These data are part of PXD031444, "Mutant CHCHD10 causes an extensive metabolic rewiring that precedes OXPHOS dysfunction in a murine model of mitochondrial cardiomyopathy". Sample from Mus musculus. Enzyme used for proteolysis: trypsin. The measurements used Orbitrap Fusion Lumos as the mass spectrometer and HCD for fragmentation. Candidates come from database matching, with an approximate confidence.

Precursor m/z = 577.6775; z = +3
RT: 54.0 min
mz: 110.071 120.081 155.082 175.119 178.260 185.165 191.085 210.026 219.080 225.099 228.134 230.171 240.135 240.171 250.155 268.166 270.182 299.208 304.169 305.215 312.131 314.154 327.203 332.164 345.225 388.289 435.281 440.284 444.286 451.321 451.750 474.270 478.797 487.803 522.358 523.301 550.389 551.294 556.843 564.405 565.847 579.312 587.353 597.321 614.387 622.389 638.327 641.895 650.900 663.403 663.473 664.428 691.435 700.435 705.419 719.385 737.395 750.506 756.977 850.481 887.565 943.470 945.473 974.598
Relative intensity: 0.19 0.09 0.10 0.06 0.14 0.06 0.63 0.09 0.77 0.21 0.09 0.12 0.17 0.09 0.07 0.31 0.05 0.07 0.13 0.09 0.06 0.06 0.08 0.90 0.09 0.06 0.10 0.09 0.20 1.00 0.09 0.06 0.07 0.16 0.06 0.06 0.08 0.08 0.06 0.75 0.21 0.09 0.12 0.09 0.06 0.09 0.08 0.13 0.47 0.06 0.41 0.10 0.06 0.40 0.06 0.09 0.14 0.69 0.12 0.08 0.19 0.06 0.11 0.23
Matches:
1. M[Oxidation]ALVGLGVSHSVLK[TMTpro] (secure)
PTMs: oxidation on M1 and a TMTpro tag on K14 | Formula: C71[13C]7H136N18[15N]2O21S | Monoisotopic mass: 1730.0085 Da | Precursor mass error: +1.2 ppm | Backbone bonds with an ion: 11 of 13
Matched peaks: 451.321 is y1, 564.405 is y2, 663.473 is y3, 750.506 is y4, 887.565 is y5, 444.286 is y5 2+, 974.598 is y6, 487.803 is y6 2+, 565.847 is y8 2+, 622.389 is y9 2+, 650.900 is y10 2+, 700.435 is y11 2+, 756.977 is y12 2+, 219.080 is b2, 332.164 is b3, 435.281 is y5-H2O 2+, 478.797 is y6-H2O 2+, 556.843 is y8-H2O 2+, 641.895 is y10-H2O 2+, 691.435 is y11-H2O 2+, 155.082 is b2-CH4SO, 268.166 is b3-CH4SO, 314.154 is b3-H2O, 191.085 is a2, 304.169 is a3, 225.099 is int SH, 228.134 is int GLG, 270.182 is int LVG, 312.131 is int SHS, 327.203 is int VGLG, 110.071 is H immonium, 305.215 is intact tag